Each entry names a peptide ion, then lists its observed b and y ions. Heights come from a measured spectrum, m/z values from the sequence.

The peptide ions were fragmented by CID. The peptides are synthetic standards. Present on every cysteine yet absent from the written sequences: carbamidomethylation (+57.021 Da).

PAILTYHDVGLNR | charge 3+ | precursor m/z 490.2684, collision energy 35
169.097	24	b2
175.119	1	y1
230.137	1	y4++
279.672	1	y5++
282.181	15	b3
289.162	2	y2
337.185	1	y6++
395.265	7	b4
398.721	21	b7++
402.246	3	y3
405.714	26	y7++
456.235	48	b8++
459.267	33	y4
487.246	1	y8++
496.313	2	b5
505.769	6	b9++
534.280	1	b10++
537.770	46	y9++
558.336	26	y5
590.822	1	b11++
594.312	89	y10++
647.843	1	b12++
650.854	100	y11++
659.376	4	b6
673.363	38	y6
686.373	53	y12++
796.435	1	b7
810.422	9	y7
911.462	1	b8
973.485	3	y8
1010.531	1	b9
1067.552	1	b10
1074.533	3	y9
1180.636	1	b11
1187.617	1	y10

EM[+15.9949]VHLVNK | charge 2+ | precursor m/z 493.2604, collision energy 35
147.113	15	y1
237.158	1	y4++
257.110	1	b4++
261.156	66	y2
277.085	26	b2
305.687	10	y5++
355.221	19	y6++
360.224	60	y3
376.154	18	b3
420.208	2	b7++
428.739	44	y7++
473.308	87	y4
513.213	22	b4
610.367	100	y5
626.297	25	b5
709.436	80	y6
725.365	49	b6
839.408	39	b7
856.471	11	y7

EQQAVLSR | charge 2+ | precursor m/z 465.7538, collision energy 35
175.119	4	y1
237.655	1	y4++
258.108	3	b2
262.151	27	y2
273.174	1	y5++
337.203	6	y6++
375.235	100	y3
386.167	1	b3
401.233	2	y7++
457.204	55	b4
474.303	26	y4
545.341	13	y5
556.273	3	b5
669.357	2	b6
673.399	12	y6
756.389	1	b7
801.458	1	y7

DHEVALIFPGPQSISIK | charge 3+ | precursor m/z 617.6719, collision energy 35
174.118	1	y3++
191.572	1	b3++
230.660	1	y4++
241.106	1	b4++
253.093	1	b2
260.197	1	y2
274.176	1	y5++
333.166	1	b6++
338.205	1	y6++
347.229	1	y3
382.136	1	b3
386.732	2	y7++
389.708	5	b7++
415.243	1	y8++
460.313	1	y4
463.769	100	y9++
481.204	1	b4
511.769	4	b9++
537.303	16	y10++
540.280	2	b10++
547.345	1	y5
552.241	1	b5
593.845	1	y11++
650.387	1	y12++
652.835	1	b12++
665.325	6	b6
675.404	1	y6
685.906	1	y13++
696.351	1	b13++
735.440	1	y14++
752.893	3	b14++
772.456	5	y7
778.409	35	b7
796.409	1	b15++
799.961	1	y15++
829.478	5	y8
852.951	2	b16++
868.491	1	y16++
925.478	33	b8
926.531	68	y9
1022.531	1	b9
1073.599	2	y10
1079.552	1	b10
1186.683	1	y11

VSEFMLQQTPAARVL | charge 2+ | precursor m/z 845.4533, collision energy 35
316.150	1	b3
364.227	1	y7++
387.271	21	y3
428.256	1	y8++
458.309	11	y4
463.219	4	b4
492.285	1	y9++
529.346	4	y5
594.259	7	b5
614.348	2	y11++
626.398	100	y6
687.882	10	y12++
707.343	15	b6
727.446	37	y7
730.372	86	b13++
752.403	7	y13++
779.906	77	b14++
795.919	4	y14++
835.402	6	b7
855.505	19	y8
963.460	27	b8
983.563	24	y9
1064.508	47	b9
1096.647	13	y10
1161.561	1	b10
1227.688	6	y11
1232.598	8	b11
1303.635	18	b12
1374.756	2	y12
1459.736	3	b13

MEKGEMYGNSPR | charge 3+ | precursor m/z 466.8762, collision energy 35
175.119	3	y1
180.106	1	y3++
195.096	1	b3++
237.127	3	y4++
261.090	8	b2
265.638	5	y5++
272.172	11	y2
288.128	1	b5++
347.169	27	y6++
353.649	13	b6++
359.204	22	y3
389.185	6	b3
412.690	12	y7++
435.180	31	b7++
446.207	8	b4
463.691	1	b8++
473.247	29	y4
477.211	1	y8++
520.712	7	b9++
530.268	100	y5
564.228	8	b10++
569.769	19	y10++
575.249	9	b5
634.290	60	y11++
693.331	23	y6
706.290	33	b6
824.372	1	y7
869.353	9	b7
926.375	3	b8
953.415	1	y8
1010.436	1	y9
1040.418	1	b9
1127.450	1	b10
1138.531	1	y10